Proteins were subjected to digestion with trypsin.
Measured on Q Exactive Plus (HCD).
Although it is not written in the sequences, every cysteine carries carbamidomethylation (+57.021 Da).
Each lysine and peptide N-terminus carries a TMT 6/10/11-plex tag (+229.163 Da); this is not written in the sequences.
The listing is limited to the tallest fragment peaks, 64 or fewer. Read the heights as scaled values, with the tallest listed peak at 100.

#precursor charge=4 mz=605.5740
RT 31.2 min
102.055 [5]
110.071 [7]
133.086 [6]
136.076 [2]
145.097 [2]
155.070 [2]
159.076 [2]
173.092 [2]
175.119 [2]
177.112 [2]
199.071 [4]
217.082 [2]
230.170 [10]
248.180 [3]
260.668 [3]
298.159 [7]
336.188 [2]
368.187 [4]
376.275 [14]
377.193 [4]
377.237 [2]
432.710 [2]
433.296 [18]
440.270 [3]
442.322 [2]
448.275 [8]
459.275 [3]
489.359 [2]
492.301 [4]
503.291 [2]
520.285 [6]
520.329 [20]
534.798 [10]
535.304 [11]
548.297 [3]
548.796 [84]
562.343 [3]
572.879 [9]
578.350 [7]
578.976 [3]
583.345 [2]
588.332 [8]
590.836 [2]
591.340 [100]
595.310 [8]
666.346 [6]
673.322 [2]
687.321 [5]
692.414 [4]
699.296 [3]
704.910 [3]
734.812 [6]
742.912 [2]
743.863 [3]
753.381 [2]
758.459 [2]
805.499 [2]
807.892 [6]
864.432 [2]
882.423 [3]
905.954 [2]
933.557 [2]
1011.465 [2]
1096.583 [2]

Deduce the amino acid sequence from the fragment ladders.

The precursor appears at m/z 605.5740 with charge 4+; its neutral mass is 2418.267 Da.

y ions in order from the C-terminus, measured from water plus a proton (19.018):
y1 376.275: +357.257 = K(+229.16)
y2 433.296: +57.021 = G
y3 520.329: +87.033 = S
y5 692.414: +172.085 = perhaps A + T (order unknown)
y6 805.499: +113.085 = L/I
y7 933.557: +128.058 = Q
Whole peptide (MH+) minus the last y ion: 1485.72 = an open gap

b ladder, starting at 1.007 for a proton, read from the N-terminus:
b1 377.237: +376.230 = F with the terminal +229.16
b2 448.275: +71.038 = A
b3 595.310: +147.035 = M(+15.99)
b4 666.346: +71.036 = A
b5 753.381: +87.035 = S
b6 882.423: +129.042 = E
b7 1011.465: +129.042 = E

From b 1011.465, y 933.557 and the neutral mass: 475.26 = an open gap

Partial sequence: FAM(+15.99)ASEE[475.26 Da]QL[172.085 Da]SGK. L = Leu or Ile.

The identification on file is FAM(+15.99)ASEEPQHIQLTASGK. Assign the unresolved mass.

PQHI weighs 475.254, for the gap of 475.26.
TA weighs 172.085, for the gap of 172.085.
Calculated mass 2418.262 Da; observed 2418.267 Da.

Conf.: confident, 99%
Labelled peaks:
376.275 → y(1)
433.296 → y(2)
520.329 → y(3)
260.668 → y(3)^2
692.414 → y(5)
805.499 → y(6)
933.557 → y(7)
704.910 → y(11)^2
377.237 → b(1)
448.275 → b(2)
595.310 → b(3)
666.346 → b(4)
753.381 → b(5)
882.423 → b(6)
1011.465 → b(7)
687.321 → b(10)^2
743.863 → b(11)^2
807.892 → b(12)^2
864.432 → b(13)^2
583.345 → y(9)-H2O^2
905.954 → b(14)-H2O^2
102.055 → E immonium
110.071 → H immonium
230.170 → whole tag